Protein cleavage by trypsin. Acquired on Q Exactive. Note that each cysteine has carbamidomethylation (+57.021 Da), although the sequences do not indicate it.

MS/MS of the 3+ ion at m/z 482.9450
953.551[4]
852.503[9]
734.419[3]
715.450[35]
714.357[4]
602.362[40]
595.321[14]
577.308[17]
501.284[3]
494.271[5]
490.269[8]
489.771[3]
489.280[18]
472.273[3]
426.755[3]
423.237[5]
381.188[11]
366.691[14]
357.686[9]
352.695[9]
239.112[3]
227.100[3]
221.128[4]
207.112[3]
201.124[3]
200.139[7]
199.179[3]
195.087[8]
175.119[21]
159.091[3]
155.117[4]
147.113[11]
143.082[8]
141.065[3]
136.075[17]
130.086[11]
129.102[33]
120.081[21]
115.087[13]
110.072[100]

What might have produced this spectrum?
  HGSVITHLLSQVR (confidence 99%)

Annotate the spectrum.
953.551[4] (y8)
852.503[9] (y7)
734.419[3] (unknown)
715.450[35] (y6)
714.357[4] (b7-H2O)
602.362[40] (y5)
595.321[14] (b6)
577.308[17] (b6-H2O)
501.284[3] (unknown)
494.271[5] (b5)
490.269[8] (unknown)
489.771[3] (unknown)
489.280[18] (y4)
472.273[3] (unknown)
426.755[3] (y7++)
423.237[5] (b8++)
381.188[11] (b4)
366.691[14] (b7++)
357.686[9] (b7-H2O++)
352.695[9] (unknown)
239.112[3] (TH internal)
227.100[3] (unknown)
221.128[4] (unknown)
207.112[3] (unknown)
201.124[3] (LS internal)
200.139[7] (unknown)
199.179[3] (unknown)
195.087[8] (b2)
175.119[21] (y1)
159.091[3] (unknown)
155.117[4] (unknown)
147.113[11] (unknown)
143.082[8] (unknown)
141.065[3] (unknown)
136.075[17] (unknown)
130.086[11] (unknown)
129.102[33] (unknown)
120.081[21] (unknown)
115.087[13] (unknown)
110.072[100] (imm(H))

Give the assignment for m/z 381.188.
The peak at m/z 381.188 comes from b4, that is, the first 4 residues (HGSV), charge 1+.

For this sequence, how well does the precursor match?
The theoretical value, m/z 482.9440, yields a relative error of +2.0 ppm.

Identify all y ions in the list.
y1, y4, y5, y6, y7 and y8.

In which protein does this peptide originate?
Oxysterol-binding protein (DPMN_056998, A0A9D4CUH4), residues 25 to 37.